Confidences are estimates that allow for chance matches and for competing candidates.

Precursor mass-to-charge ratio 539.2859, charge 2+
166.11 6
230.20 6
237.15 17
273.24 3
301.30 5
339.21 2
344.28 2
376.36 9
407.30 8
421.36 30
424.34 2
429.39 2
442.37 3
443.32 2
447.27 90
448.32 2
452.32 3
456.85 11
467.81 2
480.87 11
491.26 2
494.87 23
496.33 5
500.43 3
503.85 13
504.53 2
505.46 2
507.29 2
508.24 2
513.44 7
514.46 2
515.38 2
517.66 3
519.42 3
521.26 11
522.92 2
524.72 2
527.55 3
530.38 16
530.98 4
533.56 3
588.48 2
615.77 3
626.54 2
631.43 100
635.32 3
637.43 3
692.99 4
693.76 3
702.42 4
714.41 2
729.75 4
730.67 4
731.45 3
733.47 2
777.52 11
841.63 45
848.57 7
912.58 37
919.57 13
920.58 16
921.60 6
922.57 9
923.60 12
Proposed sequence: [+229.1629]-NVGMPIAM[+15.9949] (prob. 0.99)
Mods: a TMT 6/10/11-plex tag on the N-terminus and oxidation on M8; Chemical formula: C43[13C]4H81N10[15N]O13S2; Calculated mass: 1076.5561 Da; Observed mass: 1076.557 Da; Cleavage: one end was not made by the enzyme
Matched peaks: y1 (166.11); y2 (237.15); y4 (447.27); y6 (635.32); b1 (344.28); b3 (500.43); b4 (631.43); b6 (841.63); b7 (912.58); precursor-18^2 (530.38); y4+i (448.32)

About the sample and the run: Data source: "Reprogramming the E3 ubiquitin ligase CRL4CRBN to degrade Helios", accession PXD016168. The sample was obtained from Homo sapiens. Sample conditions: run type: fraction series; strain: Jurkat; material: cells; health: T-cell acute lymphoblastic leukemia cell line; time: 4 hours; tmt channels: vehicle (DMSO) x3, ALV1 1 µM, ALV2 1 µM; fraction: 19. Proteins were proteolysed with trypsin. The peptide ions were fragmented by CID; the mass spectrometer was Orbitrap Fusion Lumos. MS2 resolution: low (0.5 m/z tolerance).